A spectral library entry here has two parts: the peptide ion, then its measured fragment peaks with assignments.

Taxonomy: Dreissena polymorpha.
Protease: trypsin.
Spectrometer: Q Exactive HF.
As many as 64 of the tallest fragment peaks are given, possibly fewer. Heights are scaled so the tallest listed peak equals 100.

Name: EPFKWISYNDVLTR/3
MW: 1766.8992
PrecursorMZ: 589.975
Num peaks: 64
127.087 5
129.065 3
129.102 53
130.065 13
130.086 5
132.080 3
136.076 100 imm Y
143.117 4
147.112 4
157.097 3
157.133 3
158.092 9 y_1-NH3
159.091 15 imm W
173.128 4 IS-CO internal
175.119 42 y_1
181.096 8
185.129 4
187.087 3
201.124 15 IS internal
205.099 3
207.112 4
209.092 4 b_2-H2O
213.827 7
215.139 3 LT internal
223.107 21 SY-CO internal
230.077 4 ND internal
249.159 3
251.103 4 SY internal
255.147 4
259.139 12 y_2-NH3
272.135 4
272.173 4
276.169 35 y_2
289.160 4
329.143 4 NDV internal
372.225 5 y_3-NH3
374.185 4
389.250 43 y_3
391.193 3
484.254 3
488.319 39 y_4
496.258 4
523.269 7
553.270 3
581.266 3
588.329 3
603.346 27 y_5
612.289 4
642.335 10
652.312 3
670.336 18 b_5-H2O
689.394 3
700.363 5 y_6-NH3
717.389 37 y_6
732.399 3
783.412 5 b_6-H2O
817.458 7
843.430 7
860.464 4
870.450 3 b_7-H2O
880.442 9
950.453 10 y_8-NH3
967.474 9
968.490 5
Estimated confidence: confident

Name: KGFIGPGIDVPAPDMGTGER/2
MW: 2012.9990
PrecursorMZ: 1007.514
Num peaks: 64
159.091 7
175.119 21 y_1
186.124 4 b_2
197.128 10 VP internal
204.134 4
214.154 13
225.123 9
242.150 13
258.145 26
299.136 8
315.181 9 b_3-H2O
333.191 10 b_3
351.202 10
353.181 9
354.164 13
371.190 25
383.195 9
390.213 7
418.282 23 a_4
425.240 4 IDVP internal
434.203 4
440.213 6
446.276 27 b_4
453.235 10
470.261 8
475.300 9 a_5
485.287 7 b_5-H2O
503.296 19 b_5
523.251 9
594.287 18
650.293 48 y_6
765.308 3 y_7
770.464 12 b_8
780.388 10
858.084 6
862.379 16 y_8
863.372 3
885.482 27 b_9
933.407 7 y_9
956.554 7 a_10
984.550 20 b_10
985.541 3
992.467 29
998.491 11 prec-H2O++
1030.463 100 y_10
1081.548 9
1129.526 52 y_11
1152.625 4 b_12
1196.574 7
1221.552 8
1222.544 11
1239.631 6
1244.552 29 y_12
1308.589 3
1309.584 15
1357.652 6 y_13
1364.717 10 b_14
1379.627 7
1380.600 14
1414.660 8 y_14
1511.709 46 y_15
1543.683 11
1568.737 59 y_16
1681.800 10 y_17
Estimated confidence: fairly confident